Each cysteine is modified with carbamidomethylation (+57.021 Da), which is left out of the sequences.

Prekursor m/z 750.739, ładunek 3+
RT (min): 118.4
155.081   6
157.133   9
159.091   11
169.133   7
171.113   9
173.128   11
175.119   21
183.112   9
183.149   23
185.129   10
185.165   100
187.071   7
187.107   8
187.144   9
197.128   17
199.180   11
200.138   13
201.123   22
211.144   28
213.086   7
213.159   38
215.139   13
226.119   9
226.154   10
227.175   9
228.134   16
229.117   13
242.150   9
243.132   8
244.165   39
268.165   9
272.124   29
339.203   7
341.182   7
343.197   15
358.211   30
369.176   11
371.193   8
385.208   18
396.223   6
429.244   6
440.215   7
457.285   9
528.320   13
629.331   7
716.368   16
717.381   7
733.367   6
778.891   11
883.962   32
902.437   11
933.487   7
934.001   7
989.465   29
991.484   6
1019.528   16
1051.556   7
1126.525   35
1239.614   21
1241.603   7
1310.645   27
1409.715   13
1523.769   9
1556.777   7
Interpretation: IVGDVPIFVALHSADTWANPK (0.90)
PTMs: none | Calculated mass: 2249.1845 Da | Neutral mass: 2249.195 Da
Fragment annotation:
155.081   6 = unassigned
157.133   9 = int. AL-28
159.091   11 = Imm-W
169.133   7 = int. VP-28
171.113   9 = int. VA
173.128   11 = unassigned
175.119   21 = unassigned
183.112   9 = unassigned
183.149   23 = int. PI-28
185.129   10 = int. AL
185.165   100 = a2
187.071   7 = int. AD
187.107   8 = unassigned
187.144   9 = unassigned
197.128   17 = int. VP
199.180   11 = unassigned
200.138   13 = unassigned
201.123   22 = unassigned
211.144   28 = int. PI
213.086   7 = unassigned
213.159   38 = b2
215.139   13 = unassigned
226.119   9 = unassigned
226.154   10 = y2-18
227.175   9 = unassigned
228.134   16 = unassigned
229.117   13 = unassigned
242.150   9 = unassigned
243.132   8 = unassigned
244.165   39 = y2
268.165   9 = unassigned
272.124   29 = int. VGD
339.203   7 = unassigned
341.182   7 = y3-17
343.197   15 = unassigned
358.211   30 = y3
369.176   11 = int. GDVP
371.193   8 = int. VGDV
385.208   18 = b4
396.223   6 = unassigned
429.244   6 = y4
440.215   7 = unassigned
457.285   9 = unassigned
528.320   13 = int. PIFVA
629.331   7 = unassigned
716.368   16 = y6
717.381   7 = unassigned
733.367   6 = unassigned
778.891   11 = y14^2
883.962   32 = y16^2
902.437   11 = y8
933.487   7 = y17^2
934.001   7 = unassigned
989.465   29 = y9
991.484   6 = unassigned
1019.528   16 = y19^2
1051.556   7 = unassigned
1126.525   35 = y10
1239.614   21 = y11
1241.603   7 = unassigned
1310.645   27 = y12
1409.715   13 = y13
1523.769   9 = unassigned
1556.777   7 = y14

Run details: Digestion enzyme: trypsin. Instrument and fragmentation method: Q Exactive Plus, HCD.